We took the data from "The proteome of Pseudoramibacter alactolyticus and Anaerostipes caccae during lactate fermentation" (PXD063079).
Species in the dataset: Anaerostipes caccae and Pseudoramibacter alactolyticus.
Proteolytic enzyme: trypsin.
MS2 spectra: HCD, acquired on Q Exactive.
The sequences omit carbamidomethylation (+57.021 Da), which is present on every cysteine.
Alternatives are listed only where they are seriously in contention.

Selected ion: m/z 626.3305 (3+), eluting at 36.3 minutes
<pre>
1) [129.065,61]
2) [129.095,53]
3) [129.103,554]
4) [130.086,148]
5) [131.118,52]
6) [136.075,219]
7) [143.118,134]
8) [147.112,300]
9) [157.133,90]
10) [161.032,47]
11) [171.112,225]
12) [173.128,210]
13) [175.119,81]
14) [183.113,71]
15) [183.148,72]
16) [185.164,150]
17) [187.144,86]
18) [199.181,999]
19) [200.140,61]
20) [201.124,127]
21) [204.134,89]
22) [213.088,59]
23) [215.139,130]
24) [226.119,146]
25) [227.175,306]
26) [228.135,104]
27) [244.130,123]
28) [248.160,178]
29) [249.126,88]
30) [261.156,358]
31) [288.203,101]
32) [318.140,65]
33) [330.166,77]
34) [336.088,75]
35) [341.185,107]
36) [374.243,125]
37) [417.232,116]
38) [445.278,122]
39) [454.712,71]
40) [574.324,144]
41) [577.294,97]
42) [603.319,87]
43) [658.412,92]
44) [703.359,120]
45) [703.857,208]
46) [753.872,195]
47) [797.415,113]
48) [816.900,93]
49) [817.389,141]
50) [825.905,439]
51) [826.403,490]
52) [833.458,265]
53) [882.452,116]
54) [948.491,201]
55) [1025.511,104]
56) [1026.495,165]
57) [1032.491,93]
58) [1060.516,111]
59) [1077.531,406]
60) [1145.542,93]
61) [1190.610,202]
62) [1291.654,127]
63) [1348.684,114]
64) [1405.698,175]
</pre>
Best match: ILGSTGGTIEDMKEAINK
Confidence: 99%
Elemental formula: C79H137N21O29S | Theoretical neutral mass: 1875.9612 Da | Precursor error: +4.5 ppm | Matched intensity: 70% | Backbone bonds with an ion: 15 of 17 | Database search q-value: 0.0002 | Protein: GroES-like protein (ANACAC_00867, B0MBE0) | Position in protein: 321-338 | Species: Anaerostipes caccae | Precursor neutral mass: 1875.970 Da | Order not shown by the fragments: G3-S4, M12-K13
Ions assigned: a2 (199.181) | y1-H2O (129.103) | y16++ M+1 (826.403) | y16++ (825.905) | y9 (1077.531) | y2 (261.156) | b2 (227.175) | y1 (147.112) | y7 (833.458) | int LG (171.112) | y10 (1190.610) | y8 (948.491) | y14++ (753.872) | y13 (1405.698) | b11-H2O (1026.495) | y1-NH3 (130.086) | y5 (574.324) | y16-NH3++ (817.389) | int LG-CO (143.118) | int TI (215.139) | y11 (1291.654) | y3 (374.243) | y2-NH3 (244.130) | y4 (445.278) | y13++ (703.359) | y7++ (417.232) | y17++ (882.452) | y12 (1348.684) | y9-NH3 (1060.516) | int IN (228.135) | y16-H2O++ (816.900) | int TI-CO (187.144) | int IN-CO (200.140)